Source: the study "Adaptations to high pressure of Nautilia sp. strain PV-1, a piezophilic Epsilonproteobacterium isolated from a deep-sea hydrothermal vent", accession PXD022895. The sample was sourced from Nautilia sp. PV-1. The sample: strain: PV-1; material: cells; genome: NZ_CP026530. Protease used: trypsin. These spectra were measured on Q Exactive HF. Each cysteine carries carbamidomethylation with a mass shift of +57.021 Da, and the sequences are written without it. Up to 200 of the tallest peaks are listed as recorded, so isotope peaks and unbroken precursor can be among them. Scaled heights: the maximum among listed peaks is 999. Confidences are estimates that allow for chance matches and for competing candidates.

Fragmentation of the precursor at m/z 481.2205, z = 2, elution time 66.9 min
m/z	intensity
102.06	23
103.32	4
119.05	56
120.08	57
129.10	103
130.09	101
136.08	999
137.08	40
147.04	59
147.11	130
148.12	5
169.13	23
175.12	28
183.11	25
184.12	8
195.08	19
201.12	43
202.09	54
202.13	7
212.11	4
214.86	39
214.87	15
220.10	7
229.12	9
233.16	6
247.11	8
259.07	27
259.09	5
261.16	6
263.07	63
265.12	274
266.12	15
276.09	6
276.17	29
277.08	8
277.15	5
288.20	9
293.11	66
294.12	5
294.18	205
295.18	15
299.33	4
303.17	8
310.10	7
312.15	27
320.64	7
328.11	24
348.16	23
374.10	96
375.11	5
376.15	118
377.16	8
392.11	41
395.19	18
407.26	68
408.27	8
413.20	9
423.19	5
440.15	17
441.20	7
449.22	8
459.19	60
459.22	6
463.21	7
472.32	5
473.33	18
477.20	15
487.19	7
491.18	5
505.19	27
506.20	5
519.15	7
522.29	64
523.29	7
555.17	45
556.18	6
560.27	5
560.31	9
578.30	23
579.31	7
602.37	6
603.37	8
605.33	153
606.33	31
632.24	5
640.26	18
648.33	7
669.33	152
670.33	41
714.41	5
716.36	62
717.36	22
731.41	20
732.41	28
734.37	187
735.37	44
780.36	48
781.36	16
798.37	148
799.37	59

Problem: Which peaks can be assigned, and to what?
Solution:
y_1+ +K	147.11
y_2+ +F	294.18
y_3+ +I	407.26
y_4+ +D	522.29
y_5+ +M[Oxidation]	669.33
y_6+ +E	798.37
b_2+ +YE	293.11
b_3+ +M[Oxidation]	440.15
b_4+ +D	555.17
y_1-H2O+	129.10
y_1-NH3+	130.09
y_2-H2O+	276.17
y_2-NH3+	277.15
y_5-CH4SO+	605.33
y_6-CH4SO+	734.37
y_6-H2O+	780.36
b_3-CH4SO+	376.15
b_4-CH4SO+	491.18
a_2+	265.12
precursor-CH4SO++	449.22
internal DI-CO	201.12
internal DI	229.12
internal IF-CO	233.16
internal EM[Oxidation]-H2O	259.07
internal IF	261.16
internal M[Oxidation]D	263.07
internal EM[Oxidation]	277.08
internal EM[Oxidation]D-H2O	374.10
internal EM[Oxidation]D	392.11
internal EM[Oxidation]DI	505.19
imm E	102.06
imm F	120.08
imm Y	136.08
imm Y M+1	137.08
y_1+ M+1	148.12
internal DI-CO M+1	202.13
a_2+ M+1	266.12
b_2+ M+1	294.12
y_2+ M+1	295.18
internal EM[Oxidation]D-H2O M+1	375.11
b_3-CH4SO+ M+1	377.16
y_3+ M+1	408.27
y_4+ M+1	523.29
b_4+ M+1	556.18
y_5-CH4SO+ M+1	606.33
y_5+ M+1	670.33
y_6-CH4SO+ M+1	735.37
y_6-H2O+ M+1	781.36
y_6+ M+1	799.37

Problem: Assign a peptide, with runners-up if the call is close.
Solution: YEM[Oxidation]DIFK (secure)

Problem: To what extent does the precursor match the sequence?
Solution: By calculation the m/z is 481.2204, which means an error of +0.2 ppm.